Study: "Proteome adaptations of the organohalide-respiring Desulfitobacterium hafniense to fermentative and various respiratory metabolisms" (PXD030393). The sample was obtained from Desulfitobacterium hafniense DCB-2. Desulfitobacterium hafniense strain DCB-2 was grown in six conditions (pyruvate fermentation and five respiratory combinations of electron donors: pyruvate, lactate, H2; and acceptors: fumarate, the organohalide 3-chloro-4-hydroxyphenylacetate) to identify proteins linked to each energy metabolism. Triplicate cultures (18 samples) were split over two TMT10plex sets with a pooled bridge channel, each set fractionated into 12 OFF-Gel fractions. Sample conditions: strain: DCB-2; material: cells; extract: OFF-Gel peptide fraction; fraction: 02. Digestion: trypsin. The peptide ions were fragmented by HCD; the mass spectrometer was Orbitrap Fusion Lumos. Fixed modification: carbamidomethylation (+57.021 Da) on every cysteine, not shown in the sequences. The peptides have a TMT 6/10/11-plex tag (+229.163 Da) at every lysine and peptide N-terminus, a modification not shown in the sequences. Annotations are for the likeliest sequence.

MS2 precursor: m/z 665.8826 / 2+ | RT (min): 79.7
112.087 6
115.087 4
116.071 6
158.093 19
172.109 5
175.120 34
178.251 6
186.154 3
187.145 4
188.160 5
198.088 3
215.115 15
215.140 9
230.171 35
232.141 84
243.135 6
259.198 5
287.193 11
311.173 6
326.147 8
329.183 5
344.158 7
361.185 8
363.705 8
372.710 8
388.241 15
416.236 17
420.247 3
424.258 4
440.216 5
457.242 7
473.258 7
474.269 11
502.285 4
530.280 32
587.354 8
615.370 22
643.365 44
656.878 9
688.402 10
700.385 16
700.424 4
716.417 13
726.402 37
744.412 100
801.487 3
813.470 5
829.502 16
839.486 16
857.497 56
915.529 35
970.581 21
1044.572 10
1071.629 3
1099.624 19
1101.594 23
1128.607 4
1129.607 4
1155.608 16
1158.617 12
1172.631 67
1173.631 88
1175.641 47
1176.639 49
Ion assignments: 112.09 = immonium R-NH3; 158.09 = y1-NH3+; 175.12 = y1+; 187.15 = internal-LT-CO; 215.12 = y2-NH3+; 215.14 = internal-LT; 230.17 = whole tag; 232.14 = y2+; 243.14 = internal-IE; 259.20 = a1+; 287.19 = b1+; 329.18 = internal-GGLT; 344.16 = y3-NH3+; 361.19 = y3+; 388.24 = a2+; 416.24 = b2+; 457.24 = y4-NH3+; 473.26 = b3+; 474.27 = y4+; 502.29 = a4+; 530.28 = b4+; 587.35 = y5+; 615.37 = a5+; 643.37 = b5+; 656.88 = prec-H2O++; 688.40 = y6+; 716.42 = a6+; 726.40 = b6-H2O+; 744.41 = b6+; 801.49 = y7+; 829.50 = a7+; 839.49 = b7-H2O+; 857.50 = b7+; 915.53 = y9+; 970.58 = b8+; 1044.57 = y10+; 1071.63 = a9+; 1099.62 = b9+
Peptide call: GEGGLTIIEGR
Chance of being right: 99%
Mods: only the fixed ones; Elemental formula: C54[13C]4H100N15[15N]O19; Calculated monoisotopic mass: 1329.7455 Da; Explained intensity: 65%; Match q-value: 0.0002; Taxon: Desulfitobacterium hafniense; Observed mass: 1329.751 Da; Residues whose order the peaks leave open: none